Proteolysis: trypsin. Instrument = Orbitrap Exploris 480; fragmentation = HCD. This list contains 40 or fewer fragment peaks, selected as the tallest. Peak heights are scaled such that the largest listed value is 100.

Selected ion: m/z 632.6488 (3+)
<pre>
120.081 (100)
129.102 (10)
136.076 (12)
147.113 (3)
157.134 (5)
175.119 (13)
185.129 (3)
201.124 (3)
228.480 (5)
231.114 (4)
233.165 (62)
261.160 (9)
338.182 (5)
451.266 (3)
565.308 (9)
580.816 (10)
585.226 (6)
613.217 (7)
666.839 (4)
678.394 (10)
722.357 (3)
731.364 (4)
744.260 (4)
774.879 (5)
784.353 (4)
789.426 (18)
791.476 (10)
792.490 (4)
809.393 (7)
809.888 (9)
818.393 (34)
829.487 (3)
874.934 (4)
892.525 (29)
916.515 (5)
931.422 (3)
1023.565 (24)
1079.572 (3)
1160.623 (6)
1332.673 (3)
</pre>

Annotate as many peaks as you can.
120.081 (imm(F)), 136.076 (imm(Y)), 175.119 (y1), 201.124 (IS internal), 233.165 (a2), 261.160 (b2), 338.182 (y2), 451.266 (y3), 565.308 (y4), 580.816 (y9^2+), 666.839 (y11^2+), 678.394 (y5), 722.357 (y12-18^2+), 731.364 (y12^2+), 774.879 (y13^2+), 791.476 (y6), 809.393 (y14-18^2+), 809.888 (y14-18^2+ M+1), 818.393 (y14^2+), 874.934 (y15^2+), 892.525 (y7), 1023.565 (y8), 1160.623 (y9), 1332.673 (y11)

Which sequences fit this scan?
FISSEGDHMTLLNIYR - near certain

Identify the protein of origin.
ATP-dependent RNA helicase DHX33 (DHX33, Q9H6R0), residues 552 to 567.